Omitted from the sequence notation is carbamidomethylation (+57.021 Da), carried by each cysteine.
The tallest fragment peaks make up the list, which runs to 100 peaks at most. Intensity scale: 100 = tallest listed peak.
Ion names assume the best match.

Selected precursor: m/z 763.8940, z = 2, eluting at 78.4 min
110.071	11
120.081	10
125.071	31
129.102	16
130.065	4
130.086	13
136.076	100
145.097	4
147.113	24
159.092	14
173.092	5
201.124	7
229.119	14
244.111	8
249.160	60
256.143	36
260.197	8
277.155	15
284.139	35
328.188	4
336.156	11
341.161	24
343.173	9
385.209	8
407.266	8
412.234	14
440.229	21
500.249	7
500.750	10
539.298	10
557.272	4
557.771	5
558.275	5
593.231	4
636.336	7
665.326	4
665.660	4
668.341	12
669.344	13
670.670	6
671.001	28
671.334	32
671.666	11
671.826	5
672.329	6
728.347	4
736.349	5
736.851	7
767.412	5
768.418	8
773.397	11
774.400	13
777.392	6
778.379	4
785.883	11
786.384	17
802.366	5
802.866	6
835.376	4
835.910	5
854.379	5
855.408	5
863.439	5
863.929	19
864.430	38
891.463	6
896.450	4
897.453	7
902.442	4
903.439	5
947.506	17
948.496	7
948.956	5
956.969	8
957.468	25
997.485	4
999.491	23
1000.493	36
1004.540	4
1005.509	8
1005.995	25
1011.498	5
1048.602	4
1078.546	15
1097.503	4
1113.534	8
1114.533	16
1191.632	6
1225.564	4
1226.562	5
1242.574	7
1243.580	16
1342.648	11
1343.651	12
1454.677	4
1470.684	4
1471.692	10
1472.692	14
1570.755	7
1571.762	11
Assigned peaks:
147.113,y1
260.197,y2
777.392,y7
947.506,y9
1078.546,y10
1191.632,y11
173.092,b2
336.156,b3
129.102,y1-H2O
130.086,y1-NH3
669.344,y12-NH3++
145.097,a2
136.076,Y immonium
Candidate: TAYLMGLN(deam)SSDLLK
Probability correct: 80%
Next best: none of these 20%

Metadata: Sample: Mus musculus. Experimental condition: material: primary myoblasts; genotype: floxed control (Tnf flox); time: 2 days differentiation; extract: nuclear protein fraction. Proteolysis was carried out with trypsin. MS/MS on Orbitrap Exploris 480, fragmentation by HCD.